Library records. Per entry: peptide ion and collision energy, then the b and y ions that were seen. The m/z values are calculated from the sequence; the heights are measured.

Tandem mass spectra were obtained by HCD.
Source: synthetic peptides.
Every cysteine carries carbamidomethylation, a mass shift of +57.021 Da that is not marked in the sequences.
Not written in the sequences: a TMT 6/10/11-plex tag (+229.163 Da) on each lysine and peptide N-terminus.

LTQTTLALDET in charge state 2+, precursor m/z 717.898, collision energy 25
[120.066,3] y1
[249.108,13] y2
[343.254,4] b1
[364.135,12] y3
[477.219,9] y4
[548.256,5] y5
[572.361,7] b3
[661.340,3] y6
[673.408,12] b4
[774.456,35] b5
[887.540,56] b6
[958.577,100] b7
[1071.661,51] b8
[1186.688,32] b9

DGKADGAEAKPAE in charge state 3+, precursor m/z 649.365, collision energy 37
[219.098,4] y2
[316.150,25] y3
[345.197,12] b1
[380.242,5] b3++
[415.760,5] b4++
[472.766,11] y7++
[473.274,100] b5++
[501.785,10] b6++
[537.303,15] b7++
[601.825,17] b8++
[637.343,16] b9++
[673.408,11] y4
[744.445,12] y5
[801.449,13] y12++
[815.972,7] b10++
[873.488,6] y6
[945.541,7] b5
[1001.547,22] y8
[1002.562,10] b6

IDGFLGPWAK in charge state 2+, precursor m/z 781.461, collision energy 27
[343.254,36] b1
[376.276,32] y1
[447.313,17] y2
[458.281,100] b2
[515.303,10] b3
[633.392,3] y3
[662.371,30] b4
[730.445,35] y4
[775.455,65] b5
[787.466,66] y5
[832.477,33] b6
[900.550,22] y6
[929.529,2] b7
[1047.619,4] y7
[1104.640,42] y8
[1115.609,7] b8
[1186.646,10] b9
[1219.667,19] y9

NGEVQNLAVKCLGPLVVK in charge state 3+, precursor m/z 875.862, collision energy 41
[344.213,28] b1
[376.276,100] y1
[401.235,14] b2
[475.344,48] y2
[530.277,77] b3
[574.413,29] y3
[629.346,35] b4
[687.497,4] y4
[736.475,5] y9++
[756.451,24] b10++
[757.404,29] b5
[784.549,22] y5
[786.010,6] y10++
[836.466,14] b11++
[841.571,32] y6
[871.447,45] b6
[893.008,4] b12++
[921.519,11] b13++
[954.655,9] y7
[984.531,26] b7
[1026.587,5] b15++
[1055.568,27] b8
[1114.686,8] y8
[1154.637,13] b9

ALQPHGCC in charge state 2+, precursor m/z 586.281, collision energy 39
[179.048,21] y1
[301.207,16] b1
[339.079,6] y2
[388.734,15] b5++
[396.101,2] y3
[414.291,36] b2
[417.245,11] b6++
[497.261,3] b7++
[533.159,8] y4
[542.350,100] b3
[630.212,10] y5
[639.403,4] b4
[776.462,6] b5
[833.483,1] b6

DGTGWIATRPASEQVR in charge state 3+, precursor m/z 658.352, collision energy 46
[175.119,93] y1
[274.187,9] y2
[345.197,26] b1
[393.709,3] y7++
[402.246,13] y3
[503.266,28] b3
[531.289,5] y4
[557.802,2] y10++
[560.288,100] b4
[594.322,7] b9++
[618.321,15] y5
[689.358,15] y6
[746.367,66] b5
[786.410,69] y7
[814.929,12] y15++
[850.434,2] b14++
[859.451,18] b6
[930.488,10] b7
[1031.536,3] b8

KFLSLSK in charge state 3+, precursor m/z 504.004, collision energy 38
[294.218,65] b1++
[367.752,97] b2++
[376.276,38] y1
[424.294,100] b3++
[463.308,87] y2
[467.810,89] b4++
[524.352,29] b5++
[567.868,21] b6++
[576.392,42] y3
[587.428,12] b1
[663.424,87] y4
[734.497,6] b2
[776.508,19] y5
[847.581,4] b3
[923.576,19] y6
[934.613,6] b4
[1047.697,4] b5
[1134.729,3] b6